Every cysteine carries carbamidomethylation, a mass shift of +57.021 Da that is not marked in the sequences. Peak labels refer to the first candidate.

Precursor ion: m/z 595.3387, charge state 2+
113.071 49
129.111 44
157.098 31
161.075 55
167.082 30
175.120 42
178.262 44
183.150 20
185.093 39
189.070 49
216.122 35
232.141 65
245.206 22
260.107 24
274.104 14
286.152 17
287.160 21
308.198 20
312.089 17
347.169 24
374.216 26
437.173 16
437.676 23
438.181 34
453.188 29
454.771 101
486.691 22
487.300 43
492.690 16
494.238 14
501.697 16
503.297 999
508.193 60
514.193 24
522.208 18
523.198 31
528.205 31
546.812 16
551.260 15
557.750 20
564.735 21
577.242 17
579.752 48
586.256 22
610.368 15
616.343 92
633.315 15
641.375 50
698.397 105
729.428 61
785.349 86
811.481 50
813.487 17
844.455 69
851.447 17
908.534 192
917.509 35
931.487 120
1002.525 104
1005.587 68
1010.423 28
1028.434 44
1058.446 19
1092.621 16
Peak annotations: 175.120 is y1+ +R, 641.375 is y6+, 698.397 is y7+ +G, 811.481 is y8+ +I, 908.534 is y9+ +P, 454.771 is y9++, 1005.587 is y10+ +P, 503.297 is y10++, 1092.621 is y11+ +S, 546.812 is y11++, 185.093 is b2+ +PS, 286.152 is y2-NH3+, 167.082 is b2-H2O+, 157.098 is a2+, 308.198 is PPI internal
Match: PSPPIGPALGQR - 99%
Mods: none
Formula: C53H88N16O15
Theoretical neutral mass: 1188.6615 Da
Precursor error: +1.1 ppm
Cleavages seen: 7 of 11
Source protein: Large ribosomal subunit protein uL11 (rplK, Q2K9M8)
Position in protein: 20-31
Organism: Rhizobium etli
Measured neutral mass: 1188.663 Da
Order taken from the database: P7-Q11

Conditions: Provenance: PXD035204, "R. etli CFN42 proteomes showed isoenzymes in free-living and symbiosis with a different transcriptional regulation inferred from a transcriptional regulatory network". Sample source (organism): Rhizobium etli CFN 42. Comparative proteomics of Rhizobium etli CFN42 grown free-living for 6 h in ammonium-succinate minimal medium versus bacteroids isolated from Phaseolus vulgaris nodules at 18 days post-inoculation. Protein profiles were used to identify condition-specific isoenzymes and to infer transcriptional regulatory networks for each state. The sample: strain: CFN42; material: free-living cells; setting: free-living culture; time: 6 h growth; medium: minimal medium with ammonium chloride and succinate. Proteolysis was carried out with trypsin. MS2 spectra: HCD, acquired on LTQ.